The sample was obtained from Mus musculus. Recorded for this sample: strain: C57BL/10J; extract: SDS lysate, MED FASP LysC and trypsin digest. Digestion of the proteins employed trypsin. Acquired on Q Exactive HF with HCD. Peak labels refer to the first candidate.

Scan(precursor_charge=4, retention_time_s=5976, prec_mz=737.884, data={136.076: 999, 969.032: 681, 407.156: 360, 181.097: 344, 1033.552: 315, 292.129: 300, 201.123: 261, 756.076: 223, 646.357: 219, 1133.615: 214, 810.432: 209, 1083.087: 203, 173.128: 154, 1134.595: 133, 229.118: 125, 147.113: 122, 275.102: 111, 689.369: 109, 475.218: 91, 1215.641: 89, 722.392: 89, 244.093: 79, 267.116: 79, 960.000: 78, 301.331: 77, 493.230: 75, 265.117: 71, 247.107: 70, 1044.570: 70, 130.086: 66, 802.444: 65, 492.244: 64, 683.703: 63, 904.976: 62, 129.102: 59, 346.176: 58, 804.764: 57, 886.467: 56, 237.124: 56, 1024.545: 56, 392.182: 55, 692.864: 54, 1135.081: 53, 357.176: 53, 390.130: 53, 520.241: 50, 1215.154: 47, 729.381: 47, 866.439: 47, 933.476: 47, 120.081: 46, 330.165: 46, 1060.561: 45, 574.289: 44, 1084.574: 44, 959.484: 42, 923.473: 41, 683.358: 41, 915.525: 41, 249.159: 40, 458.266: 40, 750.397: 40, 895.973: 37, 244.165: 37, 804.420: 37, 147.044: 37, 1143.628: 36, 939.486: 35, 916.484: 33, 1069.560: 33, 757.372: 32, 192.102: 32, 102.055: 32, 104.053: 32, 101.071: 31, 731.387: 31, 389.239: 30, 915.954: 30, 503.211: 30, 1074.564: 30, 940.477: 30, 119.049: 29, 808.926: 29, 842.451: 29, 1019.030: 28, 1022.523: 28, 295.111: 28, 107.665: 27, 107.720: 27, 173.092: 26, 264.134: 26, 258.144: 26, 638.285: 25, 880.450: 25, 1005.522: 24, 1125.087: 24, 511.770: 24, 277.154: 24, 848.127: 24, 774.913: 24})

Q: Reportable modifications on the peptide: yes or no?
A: Modifications to report: none.

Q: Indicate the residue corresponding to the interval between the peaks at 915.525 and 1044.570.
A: The gap is 129.045, which matches glutamate (E), residue mass 129.043.

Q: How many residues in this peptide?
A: 25 residues long.

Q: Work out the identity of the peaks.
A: 147.11 -> y1 +K, 389.24 -> y3 +IE, 802.44 -> y7, 915.53 -> y8 +I, 458.27 -> y8^2+, 1044.57 -> y9 +E, 1143.63 -> y10 +V, 969.03 -> y17^2+, 646.36 -> y17^3+, 1033.55 -> y18^2+ +E, 689.37 -> y18^3+, 1083.09 -> y19^2+ +V, 722.39 -> y19^3+, 1133.62 -> y20^2+ +T, 756.08 -> y20^3+, 810.43 -> y21^3+ +Y, 848.13 -> y22^3+ +L, 886.47 -> y23^3+ +D, 292.13 -> b2 +YQ, 407.16 -> b3 +D, 520.24 -> b4 +L, 129.10 -> y1-H2O, 130.09 -> y1-NH3, 258.14 -> y2-H2O, 1024.55 -> y18-H2O^2+, 1074.56 -> y19-NH3^2+, 1125.09 -> y20-NH3^2+, 275.10 -> b2-NH3, 390.13 -> b3-NH3, 503.21 -> b4-NH3, 264.13 -> a2, 492.24 -> a4, 173.13 -> internal-TV-CO, 201.12 -> internal-TV, 229.12 -> internal-DL, 237.12 -> internal-YT-CO, 244.09 -> internal-QD, 247.11 -> internal-YT-H2O, 249.16 -> internal-LY-CO, 265.12 -> internal-YT, 277.15 -> internal-LY, 330.17 -> internal-TVE, 357.18 -> internal-QDL, 392.18 -> internal-DLY, 493.23 -> internal-DLYT, 101.07 -> Q immonium, 102.06 -> E immonium, 136.08 -> Y immonium

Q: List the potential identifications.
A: YQDLYTVEPNNARQLVEIAARDIEK
ID confidence: almost certain

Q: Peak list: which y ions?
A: y1, y3, y7, y8, y9, y10, y17, y18, y19, y20, y21, y22 and y23.

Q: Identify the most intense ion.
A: The signal at m/z 136.076 is annotated Y immonium: the immonium ion of tyrosine.